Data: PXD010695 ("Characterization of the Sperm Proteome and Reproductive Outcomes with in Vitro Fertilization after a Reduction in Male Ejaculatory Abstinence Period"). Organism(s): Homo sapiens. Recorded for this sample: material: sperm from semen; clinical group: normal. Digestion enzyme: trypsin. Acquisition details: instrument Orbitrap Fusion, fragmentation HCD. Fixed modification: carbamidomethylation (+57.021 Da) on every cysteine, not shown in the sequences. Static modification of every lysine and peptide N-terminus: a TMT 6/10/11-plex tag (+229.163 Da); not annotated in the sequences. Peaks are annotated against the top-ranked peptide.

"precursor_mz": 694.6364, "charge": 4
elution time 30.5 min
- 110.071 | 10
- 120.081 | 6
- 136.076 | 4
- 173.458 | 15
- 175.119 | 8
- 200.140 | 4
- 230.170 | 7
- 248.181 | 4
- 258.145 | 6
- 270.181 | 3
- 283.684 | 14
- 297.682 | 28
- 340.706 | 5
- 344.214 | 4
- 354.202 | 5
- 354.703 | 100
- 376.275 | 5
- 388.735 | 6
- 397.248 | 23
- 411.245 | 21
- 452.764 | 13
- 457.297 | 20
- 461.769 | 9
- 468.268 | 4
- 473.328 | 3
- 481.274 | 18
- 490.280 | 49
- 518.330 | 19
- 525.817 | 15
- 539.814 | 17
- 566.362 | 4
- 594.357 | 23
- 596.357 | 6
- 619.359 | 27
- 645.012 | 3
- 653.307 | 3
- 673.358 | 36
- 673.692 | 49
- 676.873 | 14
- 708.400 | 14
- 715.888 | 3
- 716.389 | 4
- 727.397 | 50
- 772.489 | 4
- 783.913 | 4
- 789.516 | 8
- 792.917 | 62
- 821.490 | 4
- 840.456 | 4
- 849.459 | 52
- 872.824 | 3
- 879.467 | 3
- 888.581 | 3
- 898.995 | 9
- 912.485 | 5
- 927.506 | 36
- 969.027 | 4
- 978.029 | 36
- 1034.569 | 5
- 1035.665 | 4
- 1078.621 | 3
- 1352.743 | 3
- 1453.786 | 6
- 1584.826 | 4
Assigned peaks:
* 175.119 = y1 +R
* 789.516 = y5
* 888.581 = y6 +V
* 518.330 = y7^2+ +F
* 619.359 = y9^2+ +SD
* 1352.743 = y10 +D
* 676.873 = y10^2+
* 1453.786 = y11 +T
* 727.397 = y11^2+
* 1584.826 = y12 +M
* 792.917 = y12^2+
* 849.459 = y13^2+ +L
* 898.995 = y14^2+ +V
* 927.506 = y15^2+ +G
* 978.029 = y16^2+ +T
* 1034.569 = y17^2+ +I
* 344.214 = b1 +N
* 457.297 = b2 +L
* 594.357 = b3 +H
* 297.682 = b3^2+
* 708.400 = b4 +N
* 354.703 = b4^2+
* 821.490 = b5 +I
* 411.245 = b5^2+
* 461.769 = b6^2+ +T
* 490.280 = b7^2+ +G
* 1078.621 = b8 +V
* 539.814 = b8^2+
* 596.357 = b9^2+ +L
* 772.489 = y5-17
* 783.913 = y12-18^2+
* 840.456 = y13-18^2+
* 969.027 = y16-18^2+
* 452.764 = b6-18^2+
* 481.274 = b7-18^2+
* 566.362 = a3
* 258.145 = int TGV
* 270.181 = int GVL
* 110.071 = H immonium
* 120.081 = F immonium
* 230.170 = tag ion
Best match: NLHNITGVLMTDSDFVSAVKR (0.99)
Mods: only the fixed ones; Elemental formula: C116[13C]8H205N31[15N]2O36S; Calculated monoisotopic mass: 2774.5155 Da; Bond coverage: 16 of 20; Species: Homo sapiens; Stretches of unproven order: S13-D14, S17-K20